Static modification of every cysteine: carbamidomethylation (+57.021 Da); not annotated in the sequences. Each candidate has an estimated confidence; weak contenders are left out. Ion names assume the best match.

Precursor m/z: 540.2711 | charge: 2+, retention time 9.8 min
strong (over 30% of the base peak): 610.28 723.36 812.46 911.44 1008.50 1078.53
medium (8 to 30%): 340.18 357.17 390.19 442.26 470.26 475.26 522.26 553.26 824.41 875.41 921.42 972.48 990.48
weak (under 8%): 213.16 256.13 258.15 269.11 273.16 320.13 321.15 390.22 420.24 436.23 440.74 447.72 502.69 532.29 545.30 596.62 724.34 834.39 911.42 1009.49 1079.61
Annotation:
m/z 390.19: y4
m/z 553.26: y5 +Y
m/z 610.28: y6 +G
m/z 723.36: y7 +I
m/z 824.41: y8 +T
m/z 911.44: y9 +S
m/z 1008.50: y10 +P
m/z 256.13: b3 +APS
m/z 357.17: b4 +T
m/z 470.26: b5 +I
m/z 447.72: y9-NH3(2+)
m/z 990.48: y10-H2O
m/z 442.26: a5
ID: APSTIGYADGK
Confidence: secure
Mass error: -1.7 ppm | Matched intensity: 55% | Backbone bonds with an ion: 7 of 10 | Protein match: Superoxide dismutase (Amuc_1592, B2ULM5) | Position in protein: 6-16 | Species: Akkermansia muciniphila | Peptide ends: one end was not made by the enzyme

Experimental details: The analysed material came from Akkermansia muciniphila ATCC BAA-835. Experimental condition: strain: ATCC BAA-835; treatment: monoculture; medium: BHI base medium; material: cell pellet; time: 24 h. The enzyme used for digestion was trypsin. Recorded on timsTOF Pro.